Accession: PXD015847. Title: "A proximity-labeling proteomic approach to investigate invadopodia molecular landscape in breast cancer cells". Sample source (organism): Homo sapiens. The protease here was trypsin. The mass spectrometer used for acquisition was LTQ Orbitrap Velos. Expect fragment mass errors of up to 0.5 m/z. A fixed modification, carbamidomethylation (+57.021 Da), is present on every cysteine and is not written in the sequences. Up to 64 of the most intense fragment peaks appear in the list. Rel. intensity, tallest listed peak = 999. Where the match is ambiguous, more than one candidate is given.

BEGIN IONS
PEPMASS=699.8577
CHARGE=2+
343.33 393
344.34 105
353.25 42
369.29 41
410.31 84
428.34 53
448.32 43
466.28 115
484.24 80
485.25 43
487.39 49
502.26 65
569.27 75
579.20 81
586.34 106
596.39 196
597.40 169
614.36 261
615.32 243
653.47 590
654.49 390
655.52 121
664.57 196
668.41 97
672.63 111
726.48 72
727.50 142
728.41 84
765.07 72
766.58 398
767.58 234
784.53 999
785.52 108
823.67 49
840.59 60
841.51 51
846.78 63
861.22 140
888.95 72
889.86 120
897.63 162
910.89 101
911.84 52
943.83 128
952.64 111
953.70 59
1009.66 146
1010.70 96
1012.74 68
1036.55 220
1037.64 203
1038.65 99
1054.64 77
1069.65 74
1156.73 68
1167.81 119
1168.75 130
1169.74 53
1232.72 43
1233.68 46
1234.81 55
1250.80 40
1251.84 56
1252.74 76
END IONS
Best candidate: [+42.0106]-EASGDLPEAQIVK
ID confidence: 80%
Peak annotations: 487.39 [y4], 784.53 [y7], 897.63 [y8], 1012.74 [y9], 1069.65 [y10], 1156.73 [y11], 579.20 [y11++], 614.36 [y12++], 502.26 [b5], 1252.74 [b12], 369.29 [b4-H2O], 484.24 [b5-H2O], 1234.81 [b12-H2O], 785.52 [y7 13C]